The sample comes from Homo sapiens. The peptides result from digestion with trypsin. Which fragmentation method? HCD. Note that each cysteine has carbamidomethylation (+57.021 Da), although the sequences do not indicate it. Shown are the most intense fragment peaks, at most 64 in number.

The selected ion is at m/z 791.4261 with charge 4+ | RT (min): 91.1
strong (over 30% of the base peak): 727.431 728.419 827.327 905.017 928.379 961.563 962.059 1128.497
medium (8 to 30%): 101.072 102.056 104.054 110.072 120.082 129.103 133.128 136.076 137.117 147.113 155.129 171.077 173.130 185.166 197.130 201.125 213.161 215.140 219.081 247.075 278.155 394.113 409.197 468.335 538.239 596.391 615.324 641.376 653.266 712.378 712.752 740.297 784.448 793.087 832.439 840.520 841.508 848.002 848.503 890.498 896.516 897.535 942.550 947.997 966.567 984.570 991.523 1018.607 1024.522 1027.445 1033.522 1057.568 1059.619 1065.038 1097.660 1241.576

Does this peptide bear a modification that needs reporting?
No reportable modification.

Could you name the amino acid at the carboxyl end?
Lysine, symbol K.

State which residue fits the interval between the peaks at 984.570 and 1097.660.
Subtraction gives 113.090, which matches the residue mass of leucine or isoleucine (L/I) (113.084).

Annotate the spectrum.
immonium Q = 101.072 | immonium E = 102.056 | immonium M = 104.054 | y1-H2O = 129.103 | y1 = 147.113 | int. SL-CO = 173.130 | int. LT-H2O = 197.130 | int. SL = 201.125 | int. LT = 215.140 | y2 = 278.155 | y3 = 409.197 | b4 = 468.335 | y4 = 538.239 | b5 = 596.391 | b18(3+) = 641.376 | y5 = 653.266 | b20(3+) = 712.752 | b6 = 727.431 | y6 = 740.297 | y7 = 827.327 | b7 = 840.520 | b16(2+) = 848.002 | b16(2+) iso1 = 848.503 | b8 = 897.535 | b17(2+) = 905.017 | y8 = 928.379 | b18(2+) = 961.563 | b18(2+) iso1 = 962.059 | b9-H2O = 966.567 | b9 = 984.570 | y19-H2O(2+) = 1024.522 | y9 = 1027.445 | y19(2+) = 1033.522 | b20-H2O(2+) = 1059.619 | b10 = 1097.660 | y10 = 1128.497 | y11 = 1241.576

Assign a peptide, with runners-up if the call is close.
IRVVQMLGSLGGQINKNLLTVTSSDEMMK 99%